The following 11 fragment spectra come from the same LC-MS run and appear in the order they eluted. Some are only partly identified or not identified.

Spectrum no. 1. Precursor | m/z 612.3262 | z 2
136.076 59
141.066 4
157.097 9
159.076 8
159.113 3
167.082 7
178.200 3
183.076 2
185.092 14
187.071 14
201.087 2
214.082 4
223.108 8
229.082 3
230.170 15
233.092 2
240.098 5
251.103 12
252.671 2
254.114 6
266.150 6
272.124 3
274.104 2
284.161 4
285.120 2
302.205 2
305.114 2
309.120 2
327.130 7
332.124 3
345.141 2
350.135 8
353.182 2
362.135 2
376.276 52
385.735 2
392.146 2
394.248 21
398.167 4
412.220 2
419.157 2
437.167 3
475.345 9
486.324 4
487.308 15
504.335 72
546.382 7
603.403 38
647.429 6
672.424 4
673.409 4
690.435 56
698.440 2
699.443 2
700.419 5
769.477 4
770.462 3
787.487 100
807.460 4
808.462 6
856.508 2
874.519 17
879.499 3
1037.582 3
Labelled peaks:
m/z 376.276: y1 +K[TMT6plex]
m/z 504.335: y2 +Q
m/z 603.403: y3 +V
m/z 690.435: y4 +S
m/z 787.487: y5 +P
m/z 394.248: y5²⁺
m/z 874.519: y6 +S
m/z 1037.582: y7 +Y
m/z 187.071: b2 +GE
m/z 350.135: b3 +Y
m/z 437.167: b4 +S
m/z 486.324: y2-H2O
m/z 487.308: y2-NH3
m/z 672.424: y4-H2O
m/z 673.409: y4-NH3
m/z 769.477: y5-H2O
m/z 770.462: y5-NH3
m/z 385.735: y5-NH3²⁺
m/z 856.508: y6-H2O
m/z 332.124: b3-H2O
m/z 419.157: b4-H2O
m/z 159.076: a2
m/z 157.097: internal SP-CO
m/z 167.082: internal SP-H2O
m/z 185.092: internal SP
m/z 223.108: internal YS-CO
m/z 233.092: internal YS-H2O
m/z 251.103: internal YS
m/z 254.114: internal SPS-H2O
m/z 266.150: internal PSV-H2O
m/z 272.124: internal SPS
m/z 284.161: internal PSV
m/z 412.220: internal PSVQ
m/z 136.076: Y immonium
m/z 230.170: tag ion
Potential peptides:
  GEYSPSVQK[TMT6plex]	confident, 99%

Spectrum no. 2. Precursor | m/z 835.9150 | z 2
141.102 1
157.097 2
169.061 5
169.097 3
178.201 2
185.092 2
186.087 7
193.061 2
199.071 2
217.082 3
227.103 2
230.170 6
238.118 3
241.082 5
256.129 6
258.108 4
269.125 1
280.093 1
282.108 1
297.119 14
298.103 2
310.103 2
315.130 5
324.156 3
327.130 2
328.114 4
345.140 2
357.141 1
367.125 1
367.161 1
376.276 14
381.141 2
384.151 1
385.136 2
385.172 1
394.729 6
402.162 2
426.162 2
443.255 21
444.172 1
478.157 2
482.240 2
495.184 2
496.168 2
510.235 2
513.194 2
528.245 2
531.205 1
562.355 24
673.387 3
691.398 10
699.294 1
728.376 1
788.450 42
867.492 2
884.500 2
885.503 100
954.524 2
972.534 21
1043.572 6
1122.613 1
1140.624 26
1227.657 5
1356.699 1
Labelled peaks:
m/z 376.276: y1 +K[TMT6plex]
m/z 562.355: y2 +W
m/z 691.398: y3 +E
m/z 788.450: y4 +P
m/z 885.503: y5 +P
m/z 972.534: y6 +S
m/z 1043.572: y7 +A
m/z 1140.624: y8 +P
m/z 1227.657: y9 +S
m/z 1356.699: y10 +E
m/z 315.130: b3 +EGQ
m/z 444.172: b4 +E
m/z 531.205: b5 +S
m/z 699.294: b7 +PA
m/z 673.387: y3-H2O
m/z 867.492: y5-H2O
m/z 954.524: y6-H2O
m/z 1122.613: y8-H2O
m/z 169.061: b2-H2O
m/z 297.119: b3-H2O
m/z 298.103: b3-NH3
m/z 426.162: b4-H2O
m/z 513.194: b5-H2O
m/z 141.102: internal PA-CO
m/z 157.097: internal SP-CO
m/z 169.097: internal PA
m/z 185.092: internal SP
m/z 186.087: internal GQ
m/z 199.071: internal ES-H2O
m/z 217.082: internal ES
m/z 227.103: internal PE
m/z 238.118: internal SPA-H2O
m/z 256.129: internal SPA
m/z 258.108: internal QE
m/z 324.156: internal PPE
m/z 327.130: internal QES-H2O
m/z 345.140: internal QES
m/z 385.172: internal ESPA
m/z 402.162: internal GQES
m/z 510.235: internal PPEW
m/z 230.170: tag ion
Potential peptides:
  EGQESPASPPEWK[TMT6plex]	confident, 99%

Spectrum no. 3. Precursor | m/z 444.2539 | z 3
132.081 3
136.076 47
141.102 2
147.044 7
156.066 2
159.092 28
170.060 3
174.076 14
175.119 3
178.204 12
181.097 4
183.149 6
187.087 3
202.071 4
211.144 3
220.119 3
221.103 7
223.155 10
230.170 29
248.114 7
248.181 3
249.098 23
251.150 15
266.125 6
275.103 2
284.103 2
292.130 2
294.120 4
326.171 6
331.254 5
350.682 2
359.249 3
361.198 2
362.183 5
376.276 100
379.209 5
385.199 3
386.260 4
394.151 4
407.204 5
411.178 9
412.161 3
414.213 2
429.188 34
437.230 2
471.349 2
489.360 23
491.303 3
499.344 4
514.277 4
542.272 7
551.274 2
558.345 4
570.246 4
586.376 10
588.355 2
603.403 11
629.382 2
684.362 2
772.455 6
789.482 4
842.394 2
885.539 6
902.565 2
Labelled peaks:
m/z 376.276: y1 +K[TMT6plex]
m/z 489.360: y2 +I
m/z 603.403: y3 +N
m/z 789.482: y4 +W
m/z 902.565: y5 +L
m/z 292.130: b2 +YQ
m/z 429.188: b3 +H
m/z 542.272: b4 +L
m/z 842.394: b6 +WN
m/z 359.249: y1-NH3
m/z 471.349: y2-H2O
m/z 586.376: y3-NH3
m/z 772.455: y4-NH3
m/z 885.539: y5-NH3
m/z 275.103: b2-NH3
m/z 411.178: b3-H2O
m/z 412.161: b3-NH3
m/z 514.277: a4
m/z 223.155: internal HL-CO
m/z 251.150: internal HL
m/z 266.125: internal QH
m/z 379.209: internal QHL
m/z 414.213: internal LWN
m/z 437.230: internal HLW
m/z 551.274: internal HLWN
m/z 136.076: Y immonium
m/z 159.092: W immonium
m/z 230.170: tag ion
Potential peptides:
  YQHLWNIK[TMT6plex]	confident, 99%

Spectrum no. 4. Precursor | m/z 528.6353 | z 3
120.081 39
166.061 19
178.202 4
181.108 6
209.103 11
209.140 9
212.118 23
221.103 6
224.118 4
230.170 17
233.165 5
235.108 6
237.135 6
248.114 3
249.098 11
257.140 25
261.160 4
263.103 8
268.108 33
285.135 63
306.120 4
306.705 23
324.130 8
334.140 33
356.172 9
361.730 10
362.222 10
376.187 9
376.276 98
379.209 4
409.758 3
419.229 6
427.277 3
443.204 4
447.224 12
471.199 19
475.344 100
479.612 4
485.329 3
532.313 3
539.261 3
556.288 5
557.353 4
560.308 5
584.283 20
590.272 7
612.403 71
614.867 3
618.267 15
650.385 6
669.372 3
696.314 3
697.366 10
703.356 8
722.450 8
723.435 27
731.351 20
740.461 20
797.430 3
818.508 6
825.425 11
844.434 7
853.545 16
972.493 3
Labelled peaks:
m/z 376.276: y1 +K[TMT6plex]
m/z 475.344: y2 +V
m/z 612.403: y3 +H
m/z 306.705: y3²⁺
m/z 740.461: y4 +Q
m/z 853.545: y5 +L
m/z 427.277: y5²⁺
m/z 557.353: y7²⁺ +FL
m/z 614.867: y8²⁺ +D
m/z 650.385: y9²⁺ +A
m/z 479.612: y10³⁺ +H
m/z 285.135: b2 +FH
m/z 356.172: b3 +A
m/z 471.199: b4 +D
m/z 618.267: b5 +F
m/z 731.351: b6 +L
m/z 844.434: b7 +L
m/z 972.493: b8 +Q
m/z 722.450: y4-H2O
m/z 723.435: y4-NH3
m/z 362.222: y4-NH3²⁺
m/z 257.140: a2
m/z 443.204: a4
m/z 590.272: a5
m/z 703.356: a6
m/z 181.108: internal HA-CO
m/z 209.103: internal HA
m/z 209.140: internal HV-CO
m/z 233.165: internal FL-CO
m/z 235.108: internal DF-CO
m/z 237.135: internal HV
m/z 261.160: internal FL
m/z 263.103: internal DF
m/z 324.130: internal HAD
m/z 334.140: internal ADF
m/z 376.187: internal DFL
m/z 379.209: internal LQH
m/z 447.224: internal ADFL
m/z 120.081: F immonium
m/z 230.170: tag ion
Potential peptides:
  FHADFLLQHVK[TMT6plex]	confident, 99%

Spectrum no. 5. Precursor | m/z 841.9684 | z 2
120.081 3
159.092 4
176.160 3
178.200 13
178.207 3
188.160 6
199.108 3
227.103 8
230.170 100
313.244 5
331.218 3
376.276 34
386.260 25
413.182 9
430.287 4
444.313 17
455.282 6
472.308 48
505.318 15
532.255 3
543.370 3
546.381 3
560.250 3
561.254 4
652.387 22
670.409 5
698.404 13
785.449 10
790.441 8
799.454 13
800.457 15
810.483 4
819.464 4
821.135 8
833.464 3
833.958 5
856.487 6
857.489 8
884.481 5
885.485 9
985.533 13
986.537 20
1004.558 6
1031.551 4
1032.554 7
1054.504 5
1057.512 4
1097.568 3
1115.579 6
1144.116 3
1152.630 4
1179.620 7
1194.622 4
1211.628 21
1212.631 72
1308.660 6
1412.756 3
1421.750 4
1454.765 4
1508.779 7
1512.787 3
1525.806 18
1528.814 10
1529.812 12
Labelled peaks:
m/z 376.276: y1 +K[TMT6plex]
m/z 505.318: y2 +E
m/z 652.387: y3 +F
m/z 799.454: y4 +F
m/z 985.533: y5 +W
m/z 1211.628: y7 +PE
m/z 472.308: b2 +NK[TMT6plex]
m/z 698.404: b4 +PE
m/z 884.481: b5 +W
m/z 1031.551: b6 +F
m/z 455.282: b2-NH3
m/z 444.313: a2
m/z 670.409: a4
m/z 856.487: a5
m/z 413.182: internal PEW
m/z 560.250: internal PEWF
m/z 120.081: F immonium
m/z 159.092: W immonium
m/z 230.170: tag ion
Potential peptides:
  NK[TMT6plex]PEWFFEK[TMT6plex]	confident, 99%

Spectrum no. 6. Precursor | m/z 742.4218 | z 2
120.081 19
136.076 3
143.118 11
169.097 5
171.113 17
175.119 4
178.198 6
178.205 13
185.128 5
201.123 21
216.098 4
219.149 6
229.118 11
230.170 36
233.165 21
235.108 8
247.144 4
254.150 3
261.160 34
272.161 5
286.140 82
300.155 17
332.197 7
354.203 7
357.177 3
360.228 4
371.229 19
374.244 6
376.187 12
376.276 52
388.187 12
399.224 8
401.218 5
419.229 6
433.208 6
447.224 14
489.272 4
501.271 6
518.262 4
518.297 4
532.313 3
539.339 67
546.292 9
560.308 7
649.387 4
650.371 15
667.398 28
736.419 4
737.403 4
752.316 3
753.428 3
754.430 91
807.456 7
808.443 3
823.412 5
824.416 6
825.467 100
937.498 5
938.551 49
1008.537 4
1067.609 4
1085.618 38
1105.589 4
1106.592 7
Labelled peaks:
m/z 376.276: y1 +K[TMT6plex]
m/z 539.339: y2 +Y
m/z 667.398: y3 +Q
m/z 754.430: y4 +S
m/z 825.467: y5 +A
m/z 938.551: y6 +L
m/z 1085.618: y7 +F
m/z 171.113: b2 +VA
m/z 286.140: b3 +D
m/z 399.224: b4 +I
m/z 546.292: b5 +F
m/z 649.387: y3-H2O
m/z 650.371: y3-NH3
m/z 736.419: y4-H2O
m/z 737.403: y4-NH3
m/z 807.456: y5-H2O
m/z 808.443: y5-NH3
m/z 1067.609: y7-H2O
m/z 143.118: a2
m/z 371.229: a4
m/z 518.297: a5
m/z 185.128: internal LA
m/z 201.123: internal DI-CO
m/z 216.098: internal SQ
m/z 229.118: internal DI
m/z 233.165: internal IF-CO
m/z 254.150: internal LAS-H2O
m/z 261.160: internal IF
m/z 272.161: internal LAS
m/z 300.155: internal ADI
m/z 332.197: internal FLA
m/z 374.244: internal IFL
m/z 376.187: internal DIF
m/z 419.229: internal FLAS
m/z 447.224: internal ADIF
m/z 489.272: internal DIFL
m/z 120.081: F immonium
m/z 136.076: Y immonium
m/z 230.170: tag ion
Potential peptides:
  VADIFLASQYK[TMT6plex]	confident, 99%

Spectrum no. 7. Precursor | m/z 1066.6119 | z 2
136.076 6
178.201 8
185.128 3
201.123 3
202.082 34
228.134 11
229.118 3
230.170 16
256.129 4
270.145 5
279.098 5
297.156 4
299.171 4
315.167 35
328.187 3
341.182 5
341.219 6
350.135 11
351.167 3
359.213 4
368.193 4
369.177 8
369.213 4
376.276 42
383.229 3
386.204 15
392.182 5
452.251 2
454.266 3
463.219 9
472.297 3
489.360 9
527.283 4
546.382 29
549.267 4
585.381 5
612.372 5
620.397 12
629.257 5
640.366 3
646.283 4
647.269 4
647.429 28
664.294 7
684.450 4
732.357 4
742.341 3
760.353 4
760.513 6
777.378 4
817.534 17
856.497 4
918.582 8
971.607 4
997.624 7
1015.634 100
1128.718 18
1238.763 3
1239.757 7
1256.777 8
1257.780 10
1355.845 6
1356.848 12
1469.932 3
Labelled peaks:
m/z 376.276: y1 +K[TMT6plex]
m/z 489.360: y2 +I
m/z 546.382: y3 +G
m/z 647.429: y4 +T
m/z 760.513: y5 +L
m/z 817.534: y6 +G
m/z 918.582: y7 +T
m/z 1015.634: y8 +P
m/z 1128.718: y9 +L
m/z 1256.777: y10 +Q
m/z 1355.845: y11 +V
m/z 202.082: b2 +SN
m/z 315.167: b3 +L
m/z 386.204: b4 +A
m/z 549.267: b5 +Y
m/z 664.294: b6 +D
m/z 777.378: b7 +I
m/z 997.624: y8-H2O
m/z 1238.763: y10-H2O
m/z 1239.757: y10-NH3
m/z 297.156: b3-H2O
m/z 368.193: b4-H2O
m/z 369.177: b4-NH3
m/z 646.283: b6-H2O
m/z 647.269: b6-NH3
m/z 760.353: b7-NH3
m/z 185.128: internal LA
m/z 201.123: internal DI-CO
m/z 228.134: internal NL
m/z 229.118: internal DI
m/z 256.129: internal PTG
m/z 279.098: internal YD
m/z 299.171: internal NLA
m/z 328.187: internal DIV
m/z 341.219: internal IVQ
m/z 350.135: internal AYD
m/z 369.213: internal LPTG
m/z 392.182: internal YDI
m/z 463.219: internal LAYD
m/z 527.283: internal PTGLTG
m/z 136.076: Y immonium
m/z 230.170: tag ion
m/z 1257.780: y10 13C
Potential peptides:
  SNLAYDIVQLPTGLTGIK[TMT6plex]	confident, 99%

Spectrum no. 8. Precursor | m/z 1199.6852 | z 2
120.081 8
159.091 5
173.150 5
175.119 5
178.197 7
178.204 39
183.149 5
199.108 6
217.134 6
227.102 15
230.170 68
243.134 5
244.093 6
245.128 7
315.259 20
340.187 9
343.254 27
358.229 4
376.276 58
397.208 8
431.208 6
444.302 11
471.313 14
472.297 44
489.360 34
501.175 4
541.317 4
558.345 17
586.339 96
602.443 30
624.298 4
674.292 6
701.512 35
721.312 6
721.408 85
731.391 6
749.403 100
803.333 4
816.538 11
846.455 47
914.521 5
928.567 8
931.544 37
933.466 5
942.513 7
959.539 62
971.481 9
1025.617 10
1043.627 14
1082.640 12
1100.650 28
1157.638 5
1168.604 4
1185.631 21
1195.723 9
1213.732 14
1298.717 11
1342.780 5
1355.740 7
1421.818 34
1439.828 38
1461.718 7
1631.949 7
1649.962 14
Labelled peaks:
m/z 376.276: y1 +K[TMT6plex]
m/z 489.360: y2 +L
m/z 602.443: y3 +L
m/z 701.512: y4 +V
m/z 816.538: y5 +D
m/z 1043.627: y7 +P[Oxidation]N
m/z 1100.650: y8 +G
m/z 1213.732: y9 +L
m/z 1342.780: y10 +E
m/z 1439.828: y11 +P
m/z 1649.962: y13 +PI
m/z 343.254: b1 +[TMT6plex]-L
m/z 472.297: b2 +E
m/z 586.339: b3 +N
m/z 749.403: b4 +Y
m/z 846.455: b5 +P
m/z 959.539: b6 +I
m/z 1185.631: b8 +PE
m/z 1298.717: b9 +L
m/z 1355.740: b10 +G
m/z 1025.617: y7-H2O
m/z 1082.640: y8-H2O
m/z 1195.723: y9-H2O
m/z 1421.818: y11-H2O
m/z 1631.949: y13-H2O
m/z 731.391: b4-H2O
m/z 942.513: b6-NH3
m/z 1168.604: b8-NH3
m/z 315.259: a1
m/z 444.302: a2
m/z 558.345: a3
m/z 721.408: a4
m/z 931.544: a6
m/z 1157.638: a8
m/z 199.108: internal PE-CO
m/z 227.102: internal PE
m/z 243.134: internal EL
m/z 244.093: internal EN
m/z 340.187: internal IPE
m/z 397.208: internal PELG
m/z 624.298: internal PELGP[Oxidation]N
m/z 230.170: tag ion
Potential peptides:
  [TMT6plex]-LENYPIPELGP[Oxidation]NDVLLK[TMT6plex]	leaning, 70%

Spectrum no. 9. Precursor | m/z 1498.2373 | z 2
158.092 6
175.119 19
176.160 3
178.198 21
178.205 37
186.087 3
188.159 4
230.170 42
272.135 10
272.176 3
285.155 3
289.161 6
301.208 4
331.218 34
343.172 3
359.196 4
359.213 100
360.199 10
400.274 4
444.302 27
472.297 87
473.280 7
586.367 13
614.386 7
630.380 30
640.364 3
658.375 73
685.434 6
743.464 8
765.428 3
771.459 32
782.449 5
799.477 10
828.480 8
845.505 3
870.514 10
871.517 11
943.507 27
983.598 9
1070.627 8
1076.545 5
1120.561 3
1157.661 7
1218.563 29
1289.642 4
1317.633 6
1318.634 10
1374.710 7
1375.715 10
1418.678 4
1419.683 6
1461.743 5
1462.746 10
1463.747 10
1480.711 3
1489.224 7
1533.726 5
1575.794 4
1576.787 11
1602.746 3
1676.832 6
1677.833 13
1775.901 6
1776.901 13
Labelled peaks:
m/z 175.119: y1 +R
m/z 289.161: y2 +N
m/z 360.199: y3 +A
m/z 473.280: y4 +L
m/z 586.367: y5 +L
m/z 685.434: y6 +V
m/z 799.477: y7 +N
m/z 870.514: y8 +A
m/z 983.598: y9 +L
m/z 1070.627: y10 +S
m/z 1157.661: y11 +S
m/z 1374.710: y13 +GC[Carbamidomethyl]
m/z 1461.743: y14 +S
m/z 1575.794: y15 +N
m/z 1676.832: y16 +T
m/z 1775.901: y17 +V
m/z 359.213: b1 +[TMT6plex]-E
m/z 472.297: b2 +L
m/z 658.375: b3 +W
m/z 771.459: b4 +L
m/z 828.480: b5 +G
m/z 943.507: b6 +D
m/z 1218.563: b8 +C[Carbamidomethyl]D
m/z 1317.633: b9 +V
m/z 1418.678: b10 +T
m/z 158.092: y1-NH3
m/z 272.135: y2-NH3
m/z 343.172: y3-NH3
m/z 782.449: y7-NH3
m/z 640.364: b3-H2O
m/z 331.218: a1
m/z 444.302: a2
m/z 630.380: a3
m/z 743.464: a4
m/z 1289.642: a9
m/z 186.087: internal AN
m/z 285.155: internal ANV
m/z 230.170: tag ion
m/z 871.517: y8 13C
m/z 1318.634: b9 13C
m/z 1375.715: y13 13C
m/z 1419.683: b10 13C
m/z 1462.746: y14 13C
m/z 1463.747: y14 13C2
m/z 1576.787: y15 13C
m/z 1677.833: y16 13C
m/z 1776.901: y17 13C
Potential peptides:
  [TMT6plex]-ELWLGDC[Carbamidomethyl]DVTNSGC[Carbamidomethyl]SSLANVLLANR as its M+2 isotope	fairly confident, 95%

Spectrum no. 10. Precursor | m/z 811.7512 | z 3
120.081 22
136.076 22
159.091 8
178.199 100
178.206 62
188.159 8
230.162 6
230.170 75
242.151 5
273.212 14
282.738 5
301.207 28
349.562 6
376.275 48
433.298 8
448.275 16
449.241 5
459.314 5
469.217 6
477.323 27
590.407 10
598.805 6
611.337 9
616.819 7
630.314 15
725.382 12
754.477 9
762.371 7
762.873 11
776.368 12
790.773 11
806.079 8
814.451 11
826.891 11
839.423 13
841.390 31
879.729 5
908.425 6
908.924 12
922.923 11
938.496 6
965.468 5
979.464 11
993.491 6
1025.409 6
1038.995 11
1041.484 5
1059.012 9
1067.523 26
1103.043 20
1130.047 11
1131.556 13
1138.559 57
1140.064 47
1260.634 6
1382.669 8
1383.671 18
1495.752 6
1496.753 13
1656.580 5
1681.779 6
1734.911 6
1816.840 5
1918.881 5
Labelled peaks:
m/z 376.275: y1 +K[TMT6plex]
m/z 477.323: y2 +T
m/z 590.407: y3 +I
m/z 1382.669: y9
m/z 1495.752: y10 +L
m/z 993.491: y14²⁺
m/z 301.207: b1 +[TMT6plex]-A
m/z 448.275: b2 +F
m/z 611.337: b3 +Y
m/z 725.382: b4 +N
m/z 839.423: b5 +N
m/z 938.496: b6 +V
m/z 459.314: y2-H2O
m/z 230.162: y2-H2O²⁺
m/z 273.212: a1
m/z 806.079: parent-NH3³⁺
m/z 120.081: F immonium
m/z 136.076: Y immonium
m/z 230.170: tag ion
Potential peptides:
  [TMT6plex]-AFYNNVLGEYEEYITK[TMT6plex] plus a sodium ion in place of a proton (+21.982 Da), site not determined	fairly confident, 90%

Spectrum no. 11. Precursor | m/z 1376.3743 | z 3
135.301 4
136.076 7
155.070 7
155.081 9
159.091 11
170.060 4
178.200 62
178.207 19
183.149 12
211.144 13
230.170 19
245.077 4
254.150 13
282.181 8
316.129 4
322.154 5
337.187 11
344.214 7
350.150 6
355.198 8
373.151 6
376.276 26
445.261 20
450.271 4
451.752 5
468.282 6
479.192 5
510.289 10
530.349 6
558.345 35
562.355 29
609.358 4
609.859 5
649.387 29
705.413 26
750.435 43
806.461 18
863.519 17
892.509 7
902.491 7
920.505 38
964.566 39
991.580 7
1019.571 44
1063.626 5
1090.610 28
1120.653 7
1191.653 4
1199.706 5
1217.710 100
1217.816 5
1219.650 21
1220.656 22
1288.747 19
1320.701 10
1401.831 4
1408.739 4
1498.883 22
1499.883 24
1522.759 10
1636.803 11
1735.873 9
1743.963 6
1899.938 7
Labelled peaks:
m/z 376.276: y1 +K[TMT6plex]
m/z 562.355: y2 +W
m/z 649.387: y3 +S
m/z 750.435: y4 +T
m/z 863.519: y5 +I
m/z 964.566: y6 +T
m/z 1063.626: y7 +V
m/z 1120.653: y8 +G
m/z 1217.710: y9 +P
m/z 609.358: y9²⁺
m/z 1288.747: y10 +A
m/z 1401.831: y11 +L
m/z 1498.883: y12 +P
m/z 344.214: b1 +[TMT6plex]-N
m/z 445.261: b2 +T
m/z 558.345: b3 +I
m/z 705.413: b4 +F
m/z 806.461: b5 +T
m/z 920.505: b6 +N
m/z 1019.571: b7 +V
m/z 1090.610: b8 +A
m/z 1219.650: b9 +E
m/z 1320.701: b10 +T
m/z 1522.759: b12 +SD
m/z 1636.803: b14 +GG
m/z 1735.873: b15 +V
m/z 1199.706: y9-H2O
m/z 902.491: b6-H2O
m/z 530.349: a3
m/z 892.509: a6
m/z 991.580: a7
m/z 1191.653: a9
m/z 155.081: internal PG
m/z 183.149: internal PL-CO
m/z 211.144: internal PL
m/z 245.077: internal DE
m/z 254.150: internal PGV
m/z 282.181: internal PLA
m/z 316.129: internal WE
m/z 322.154: internal YW-CO
m/z 350.150: internal YW
m/z 355.198: internal PGVT
m/z 373.151: internal WEG
m/z 468.282: internal PGVTI
m/z 479.192: internal YWE
m/z 136.076: Y immonium
m/z 159.091: W immonium
m/z 230.170: tag ion
m/z 609.859: y9²⁺ 13C
m/z 1220.656: b9 13C
m/z 1499.883: y12 13C
Potential peptides:
  [TMT6plex]-NTIFTNVAETSDGGVYWEGIDEPLAPGVTITSWK[TMT6plex] as its M+1 isotope	confident, 99%

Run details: Organism: Mus musculus. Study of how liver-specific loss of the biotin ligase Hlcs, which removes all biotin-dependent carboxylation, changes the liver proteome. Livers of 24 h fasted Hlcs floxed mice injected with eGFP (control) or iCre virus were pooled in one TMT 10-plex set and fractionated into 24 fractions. The sample: run type: fraction series; material: liver; genotype: Hlcs floxed; time: 24 h fasted; tmt mix: eGFP-injected control and iCre-injected Hlcs liver knockout; fraction: 7. Protease used: trypsin. Data were collected with HCD fragmentation on Orbitrap Fusion Lumos.